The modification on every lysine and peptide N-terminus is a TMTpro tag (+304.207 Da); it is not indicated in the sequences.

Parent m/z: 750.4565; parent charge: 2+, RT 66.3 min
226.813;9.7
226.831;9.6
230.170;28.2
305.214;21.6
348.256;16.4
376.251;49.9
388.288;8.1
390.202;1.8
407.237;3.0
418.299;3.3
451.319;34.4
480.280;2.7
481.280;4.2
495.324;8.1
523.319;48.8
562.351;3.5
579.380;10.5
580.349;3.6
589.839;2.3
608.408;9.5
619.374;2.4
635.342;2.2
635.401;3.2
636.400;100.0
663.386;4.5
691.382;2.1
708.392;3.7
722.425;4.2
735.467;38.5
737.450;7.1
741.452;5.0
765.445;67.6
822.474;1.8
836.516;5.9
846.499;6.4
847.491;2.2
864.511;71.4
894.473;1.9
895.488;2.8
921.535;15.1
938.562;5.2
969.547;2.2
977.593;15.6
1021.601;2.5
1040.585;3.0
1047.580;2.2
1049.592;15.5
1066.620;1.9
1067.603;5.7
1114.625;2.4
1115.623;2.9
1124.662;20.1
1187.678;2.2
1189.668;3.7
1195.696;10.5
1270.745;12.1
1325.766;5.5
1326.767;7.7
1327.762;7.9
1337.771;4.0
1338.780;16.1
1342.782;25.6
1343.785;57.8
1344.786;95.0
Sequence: AFIEVGQK (99%)
Modified residues: only the fixed ones; Molecular formula: C57[13C]14H116N12[15N]4O18; Calculated mass: 1498.9005 Da; Precursor error: -1.3 ppm; Matched intensity: 61%; Backbone bonds with an ion: 7 of 7; Neutral mass: 1498.898 Da
Fragment annotation:
mz,ion
305.214,cleaved tag
348.256,a1
376.251,b1
390.202,internal-FIE
451.319,y1
495.324,a2
523.319,b2
562.351,y2-NH3
579.380,y2
608.408,a3
619.374,y3-NH3
636.400,b3
735.467,y4
737.450,a4
741.452,prec-H2O²⁺
765.445,b4
836.516,a5
846.499,b5-H2O
864.511,b5
921.535,b6
977.593,y6
1021.601,a7
1049.592,b7
1124.662,y7

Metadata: The enzyme used for digestion was trypsin. The data come from Orbitrap Fusion Lumos.